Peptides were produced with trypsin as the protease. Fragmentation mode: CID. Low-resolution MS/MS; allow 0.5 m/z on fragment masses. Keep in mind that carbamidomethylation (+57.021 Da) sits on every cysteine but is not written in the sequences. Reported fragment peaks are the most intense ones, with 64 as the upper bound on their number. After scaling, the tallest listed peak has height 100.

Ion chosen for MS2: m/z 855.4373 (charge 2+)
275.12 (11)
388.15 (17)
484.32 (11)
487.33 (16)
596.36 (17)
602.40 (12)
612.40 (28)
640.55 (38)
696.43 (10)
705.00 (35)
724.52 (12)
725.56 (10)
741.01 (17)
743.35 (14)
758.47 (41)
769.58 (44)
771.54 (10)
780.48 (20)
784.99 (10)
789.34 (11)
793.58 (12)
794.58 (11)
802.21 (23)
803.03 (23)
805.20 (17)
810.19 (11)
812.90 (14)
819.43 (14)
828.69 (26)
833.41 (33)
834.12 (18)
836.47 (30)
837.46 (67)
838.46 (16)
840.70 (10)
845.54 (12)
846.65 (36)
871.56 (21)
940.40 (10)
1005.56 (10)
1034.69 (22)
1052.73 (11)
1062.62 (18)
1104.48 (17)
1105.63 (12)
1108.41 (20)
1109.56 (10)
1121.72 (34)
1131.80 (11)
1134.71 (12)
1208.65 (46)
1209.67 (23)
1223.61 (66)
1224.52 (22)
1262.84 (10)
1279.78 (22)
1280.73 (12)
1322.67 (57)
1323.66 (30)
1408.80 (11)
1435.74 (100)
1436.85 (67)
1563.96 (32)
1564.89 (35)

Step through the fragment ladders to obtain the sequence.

The precursor, m/z 855.4373 with charge state 2+, has neutral mass 1708.860 Da.

y ladder, starting at 19.018 for water plus a proton, read from the C-terminus:
y2 275.12: +256.10 = a mass that would fit K/Q + K/Q
y4 487.33: +212.21 = a gap that fits D + P, or L/I + V (order open)
y5 602.40: +115.07 = D
y6 758.47: +156.07 = R
y7 871.56: +113.09 = L/I
y8 1034.69: +163.13 = Y
y9 1121.72: +87.03 = S
y10 1208.65: +86.93 = S
y11 1279.78: +71.13 = A
y12 1408.80: +129.02 = E
Remainder from the last y ion to MH+: 301.07 = a gap that fits D + W (order open)

b ions read from the N-terminal end; the starting point is a proton (1.007):
b 1223.61: +1222.60 = unidentified residues
b 1322.67: +99.06 = V
b 1435.74: +113.07 = L/I
b 1563.96: +128.22 = K/Q
MH+ minus water minus the last b ion: 127.90 = K/Q

Sequence with mass gaps: <gap 301.07>EASSYLRDVL(K/Q)(K/Q). Read L as L or I.

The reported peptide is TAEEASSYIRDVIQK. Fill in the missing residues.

Gap 301.07 -> TAE (301.127)
Whole peptide: calculated 1708.863 Da, measured 1708.860.

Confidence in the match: very high
Identified fragments:
| m/z | ion |
|---|---|
| 275.12 | y2 |
| 487.33 | y4 |
| 602.40 | y5 |
| 758.47 | y6 |
| 871.56 | y7 |
| 1034.69 | y8 |
| 1121.72 | y9 |
| 1208.65 | y10 |
| 1279.78 | y11 |
| 640.55 | y11²⁺ |
| 1408.80 | y12 |
| 705.00 | y12²⁺ |
| 769.58 | y13²⁺ |
| 805.20 | y14²⁺ |
| 1223.61 | b11 |
| 612.40 | b11²⁺ |
| 1322.67 | b12 |
| 1435.74 | b13 |
| 1563.96 | b14 |
| 484.32 | b5-H2O |
| 846.65 | prec-H2O²⁺ |
| 1209.67 | y10+i |
| 1224.52 | b11+i |
| 1280.73 | y11+i |
| 1323.66 | b12+i |
| 1436.85 | b13+i |
| 1564.89 | b14+i |